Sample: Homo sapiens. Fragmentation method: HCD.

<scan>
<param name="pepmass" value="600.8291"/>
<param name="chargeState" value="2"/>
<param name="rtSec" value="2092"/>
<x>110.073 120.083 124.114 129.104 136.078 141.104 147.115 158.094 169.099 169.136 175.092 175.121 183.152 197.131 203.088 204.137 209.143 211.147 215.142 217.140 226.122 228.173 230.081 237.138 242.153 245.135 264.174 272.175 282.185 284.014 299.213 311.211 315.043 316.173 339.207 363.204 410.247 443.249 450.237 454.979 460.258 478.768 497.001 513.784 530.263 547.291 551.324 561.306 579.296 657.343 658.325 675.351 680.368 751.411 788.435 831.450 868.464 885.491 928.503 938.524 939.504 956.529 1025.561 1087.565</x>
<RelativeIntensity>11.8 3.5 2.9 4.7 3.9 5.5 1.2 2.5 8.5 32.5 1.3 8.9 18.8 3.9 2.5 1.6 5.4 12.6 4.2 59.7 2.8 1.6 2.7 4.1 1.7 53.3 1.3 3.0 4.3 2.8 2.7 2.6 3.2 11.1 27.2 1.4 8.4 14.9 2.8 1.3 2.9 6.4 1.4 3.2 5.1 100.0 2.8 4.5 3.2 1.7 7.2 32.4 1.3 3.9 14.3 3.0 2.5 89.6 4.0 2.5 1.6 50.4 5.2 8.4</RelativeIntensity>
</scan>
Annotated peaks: 175.121 [y1 +R] | 363.204 [y3 +TS] | 450.237 [y4 +S] | 547.291 [y5 +P] | 675.351 [y6 +Q] | 788.435 [y7 +L] | 885.491 [y8 +P] | 443.249 [y8(2+)] | 956.529 [y9 +A] | 478.768 [y9(2+)] | 1087.565 [y10 +M] | 245.135 [b2 +IM] | 316.173 [b3 +A] | 939.504 [b9] | 158.094 [y1-NH3] | 530.263 [y5-NH3] | 657.343 [y6-H2O] | 658.325 [y6-NH3] | 868.464 [y8-NH3] | 938.524 [y9-H2O] | 217.140 [a2] | 141.104 [internal AP-CO] | 169.099 [internal AP] | 175.092 [internal MA-CO] | 183.152 [internal PL-CO] | 203.088 [internal MA] | 211.147 [internal PL] | 226.122 [internal QP] | 242.153 [internal LQ] | 282.185 [internal APL] | 339.207 [internal PLQ] | 410.247 [internal APLQ]
Top candidate: IMAPLQPSTSR
Assignment confidence: 99%
Other possibilities: none
Theoretical neutral mass: 1199.6332 Da
Error: +8.7 ppm
Share of listed intensity explained: 81%
Protein match: Endosomal transmembrane epsin interactor 1 (ENTREP1, Q15884)
Protein positions: 384-394
Measured neutral mass: 1199.644 Da
Order not fixed by the main ion series: none